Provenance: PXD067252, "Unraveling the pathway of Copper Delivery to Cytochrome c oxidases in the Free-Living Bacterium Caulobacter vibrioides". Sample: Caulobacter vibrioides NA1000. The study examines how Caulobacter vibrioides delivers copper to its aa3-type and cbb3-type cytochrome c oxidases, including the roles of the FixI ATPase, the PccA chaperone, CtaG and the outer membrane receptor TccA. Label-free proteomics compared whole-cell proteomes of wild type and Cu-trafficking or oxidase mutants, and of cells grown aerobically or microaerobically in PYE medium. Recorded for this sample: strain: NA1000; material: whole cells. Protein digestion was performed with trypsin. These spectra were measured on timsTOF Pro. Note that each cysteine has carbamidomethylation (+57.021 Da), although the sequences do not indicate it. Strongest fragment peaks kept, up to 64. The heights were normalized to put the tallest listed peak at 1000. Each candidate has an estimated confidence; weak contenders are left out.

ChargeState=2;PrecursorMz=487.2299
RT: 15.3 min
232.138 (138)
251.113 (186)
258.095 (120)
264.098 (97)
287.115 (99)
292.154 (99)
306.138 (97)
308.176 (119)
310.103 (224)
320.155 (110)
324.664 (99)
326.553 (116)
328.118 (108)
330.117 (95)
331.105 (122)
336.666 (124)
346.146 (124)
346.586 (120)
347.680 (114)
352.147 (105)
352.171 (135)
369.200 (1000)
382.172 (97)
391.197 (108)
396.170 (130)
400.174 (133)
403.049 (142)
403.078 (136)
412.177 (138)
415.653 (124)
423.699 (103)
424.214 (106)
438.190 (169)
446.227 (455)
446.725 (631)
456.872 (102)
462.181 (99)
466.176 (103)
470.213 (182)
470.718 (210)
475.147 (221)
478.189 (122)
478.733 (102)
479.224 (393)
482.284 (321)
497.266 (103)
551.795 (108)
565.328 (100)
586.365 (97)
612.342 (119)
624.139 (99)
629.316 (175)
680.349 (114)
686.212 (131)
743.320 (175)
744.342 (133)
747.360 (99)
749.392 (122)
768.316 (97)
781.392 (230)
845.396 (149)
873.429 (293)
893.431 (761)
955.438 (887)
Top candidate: QTDM[Oxidation]LHGR (prob. 99%)
Mods: oxidation on M4
Elemental formula: C38H64N14O14S
Precursor error: +0.5 ppm
Backbone bonds with an ion: 7 of 7
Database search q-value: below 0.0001
From protein: Phenylalanine-4-hydroxylase (phhA, Q9A7V7)
Precursor neutral mass: 972.445 Da
Residues the ladder does not order: none
Assigned peaks: 232.138: y2, 328.118: b3-NH3, 352.171: y3-NH3, 369.200: y3, 400.174: b7(2+), 475.147: b4-NH3, 482.284: y4, 629.316: y5, 680.349: y6-CH4SO, 744.342: y6, 781.392: y7-CH4SO, 845.396: y7